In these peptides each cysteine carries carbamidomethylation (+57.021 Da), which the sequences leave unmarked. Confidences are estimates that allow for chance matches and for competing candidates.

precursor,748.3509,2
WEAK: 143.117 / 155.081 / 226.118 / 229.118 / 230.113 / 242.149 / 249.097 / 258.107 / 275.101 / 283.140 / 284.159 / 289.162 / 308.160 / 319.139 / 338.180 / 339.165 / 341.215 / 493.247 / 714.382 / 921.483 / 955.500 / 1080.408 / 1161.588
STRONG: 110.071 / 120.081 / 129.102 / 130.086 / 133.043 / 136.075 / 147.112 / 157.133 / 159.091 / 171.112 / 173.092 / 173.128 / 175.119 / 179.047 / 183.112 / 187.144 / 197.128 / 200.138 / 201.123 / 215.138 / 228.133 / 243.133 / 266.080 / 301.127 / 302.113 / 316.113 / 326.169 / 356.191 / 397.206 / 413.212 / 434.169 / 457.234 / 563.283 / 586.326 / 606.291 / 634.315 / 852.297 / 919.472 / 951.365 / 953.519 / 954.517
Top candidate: NLQHYYTYHGSL
Confidence in the match: outside chance
Peaks accounted for:
  110.071 immonium H
  136.075 immonium Y
  200.138 a2
  201.123 y2-H2O
  228.133 b2
  338.180 b3-H2O
  339.165 y6(2+)
  356.191 b3
  413.212 y4
  493.247 b4

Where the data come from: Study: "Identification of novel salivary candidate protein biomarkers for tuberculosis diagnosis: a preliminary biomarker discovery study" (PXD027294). The biological material was derived from Homo sapiens. Sample conditions: material: saliva. The peptides come from proteins digested with trypsin. Recorded with HCD fragmentation (instrument: Q Exactive).